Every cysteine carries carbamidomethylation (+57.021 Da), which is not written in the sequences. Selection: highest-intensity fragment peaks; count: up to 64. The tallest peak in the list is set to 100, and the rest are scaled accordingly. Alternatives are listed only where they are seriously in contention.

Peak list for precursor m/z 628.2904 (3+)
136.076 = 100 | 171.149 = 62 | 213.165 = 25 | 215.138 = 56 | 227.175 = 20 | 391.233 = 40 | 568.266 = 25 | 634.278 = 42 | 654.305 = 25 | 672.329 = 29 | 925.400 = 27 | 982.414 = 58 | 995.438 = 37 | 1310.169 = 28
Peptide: LEGGAAASPFGSGFGDNNSK - 60% / something unlisted - 40%
Explained peaks: 215.138: a2; 634.278: y6; 925.400: y9; 982.414: y10

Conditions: Taxonomy: Flavobacterium johnsoniae. Sample details: strain: CJ1827 (streptomycin-resistant derivative of ATCC 17061); material: cell lysate; medium: Casitone Yeast Extract (CYE); extract: anti-GFP co-immunoprecipitation after DSSO cross-linking. Enzyme used for proteolysis: trypsin. The mass spectrometer used for acquisition was Q Exactive Plus. Peaks come from MaxQuant's processed lists, in which most multiply charged fragments are given as 1+.